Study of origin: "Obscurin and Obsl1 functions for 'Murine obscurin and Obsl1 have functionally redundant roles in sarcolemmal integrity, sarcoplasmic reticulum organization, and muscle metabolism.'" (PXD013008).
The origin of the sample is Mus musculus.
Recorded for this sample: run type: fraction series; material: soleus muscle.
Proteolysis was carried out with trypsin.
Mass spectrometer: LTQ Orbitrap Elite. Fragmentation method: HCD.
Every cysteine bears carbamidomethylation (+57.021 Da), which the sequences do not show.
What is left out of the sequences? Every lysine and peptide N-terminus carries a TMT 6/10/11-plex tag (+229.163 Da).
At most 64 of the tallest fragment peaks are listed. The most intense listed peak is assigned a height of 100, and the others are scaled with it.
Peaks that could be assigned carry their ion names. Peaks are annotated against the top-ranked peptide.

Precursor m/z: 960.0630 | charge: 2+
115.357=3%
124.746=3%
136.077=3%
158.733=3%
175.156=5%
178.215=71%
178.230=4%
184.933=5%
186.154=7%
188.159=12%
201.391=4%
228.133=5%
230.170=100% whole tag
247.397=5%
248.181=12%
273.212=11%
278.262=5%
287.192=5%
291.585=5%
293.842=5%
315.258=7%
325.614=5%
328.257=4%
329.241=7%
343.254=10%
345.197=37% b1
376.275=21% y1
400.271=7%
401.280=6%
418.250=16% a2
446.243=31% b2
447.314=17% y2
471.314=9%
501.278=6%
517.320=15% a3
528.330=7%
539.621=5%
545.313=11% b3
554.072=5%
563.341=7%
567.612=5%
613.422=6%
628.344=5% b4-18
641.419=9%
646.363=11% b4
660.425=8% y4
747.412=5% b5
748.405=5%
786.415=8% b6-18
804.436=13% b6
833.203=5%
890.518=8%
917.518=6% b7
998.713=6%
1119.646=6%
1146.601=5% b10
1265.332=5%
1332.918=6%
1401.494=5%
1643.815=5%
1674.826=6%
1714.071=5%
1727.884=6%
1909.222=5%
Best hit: DTVTTGLTGALNVAK
How sure: 50%
Not ruled out: DTVTTGLTGAINVAK (50%)